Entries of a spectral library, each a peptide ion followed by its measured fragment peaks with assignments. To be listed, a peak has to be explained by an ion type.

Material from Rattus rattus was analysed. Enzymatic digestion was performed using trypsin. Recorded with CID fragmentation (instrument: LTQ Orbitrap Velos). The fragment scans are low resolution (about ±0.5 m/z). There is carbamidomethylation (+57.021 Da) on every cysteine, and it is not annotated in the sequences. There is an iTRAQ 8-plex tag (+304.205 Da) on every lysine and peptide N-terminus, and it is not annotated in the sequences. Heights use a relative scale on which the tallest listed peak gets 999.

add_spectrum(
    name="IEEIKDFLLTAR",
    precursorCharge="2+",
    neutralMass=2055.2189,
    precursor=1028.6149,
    MZ=[418.32,547.32,548.29,676.44,677.46,720.53,721.53,789.57,835.59,836.56,1221.82,1222.86,1267.75,1268.78,1336.76,1337.79,1380.82,1381.86,1509.86,1510.82,1638.83,1639.82,1709.93],
    int=[233,237,95,247,86,999,387,135,227,99,189,130,233,170,559,336,187,159,164,128,310,266,84],
    label=["b1+","b2+","b2+ 13C","b3+","b3+ 13C","y6+","y6+ 13C","b4+","y7+","y7+ 13C","b5+","b5+ 13C","y8+","y8+ 13C","b6+","b6+ 13C","y9+","y9+ 13C","y10+","y10+ 13C","y11+","y11+ 13C","b9+"]
)
Match probability: 0.99

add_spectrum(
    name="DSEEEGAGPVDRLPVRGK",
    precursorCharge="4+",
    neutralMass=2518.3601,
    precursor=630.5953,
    MZ=[420.33,451.40,508.36,509.39,542.77,565.52,585.83,636.39,701.02,749.68,765.45,766.57,813.71,878.96,894.52,1390.59],
    int=[746,401,999,309,484,277,230,220,505,233,804,451,114,123,266,187],
    label=["b1+","y1+","y2+","y2+ 13C","y13+++","y7++","y14+++","b3+","y17+++","y11++","b4+","b4+ 13C","y13++","b14++","b5+","b11+"]
)
Match probability: 0.99